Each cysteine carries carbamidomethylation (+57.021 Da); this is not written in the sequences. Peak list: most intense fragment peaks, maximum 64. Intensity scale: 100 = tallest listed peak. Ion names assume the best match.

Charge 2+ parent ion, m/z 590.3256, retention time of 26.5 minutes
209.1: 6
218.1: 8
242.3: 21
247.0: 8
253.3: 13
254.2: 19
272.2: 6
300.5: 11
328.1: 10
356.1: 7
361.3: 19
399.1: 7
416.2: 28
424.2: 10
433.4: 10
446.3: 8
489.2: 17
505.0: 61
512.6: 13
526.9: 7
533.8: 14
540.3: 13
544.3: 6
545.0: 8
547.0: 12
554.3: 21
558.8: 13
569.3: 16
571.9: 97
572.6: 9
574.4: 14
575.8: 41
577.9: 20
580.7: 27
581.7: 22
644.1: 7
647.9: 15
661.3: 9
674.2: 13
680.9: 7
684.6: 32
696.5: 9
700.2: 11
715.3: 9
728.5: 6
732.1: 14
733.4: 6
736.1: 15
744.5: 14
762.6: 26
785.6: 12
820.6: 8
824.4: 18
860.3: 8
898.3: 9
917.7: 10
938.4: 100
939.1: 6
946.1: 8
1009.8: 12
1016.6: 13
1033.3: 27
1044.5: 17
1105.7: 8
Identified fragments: {"661.3": "y6+", "824.4": "y7+", "938.4": "y9+", "505.0": "y10++", "1033.3": "b11+", "328.1": "a5+"}
Best hit: GLAGGYNSSILK
ID confidence: 99%
PTMs: none; Share of listed intensity explained: 21%; Backbone bonds with an ion: 5 of 11; Precursor neutral mass: 1178.637 Da; Order not fixed by the main ion series: G1-L2, N7-L11

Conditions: The sample is from Trichococcus patagoniensis. Experimental condition: strain: DSM 18806T; material: cells; treatment: growth at 30 °C; extract: French press lysate, in-gel tryptic digest; fraction: gel slice c. Enzyme: trypsin. Which instrument and fragmentation? LTQ Orbitrap and CID. Fragment masses are of low resolution, good to about 0.5 m/z.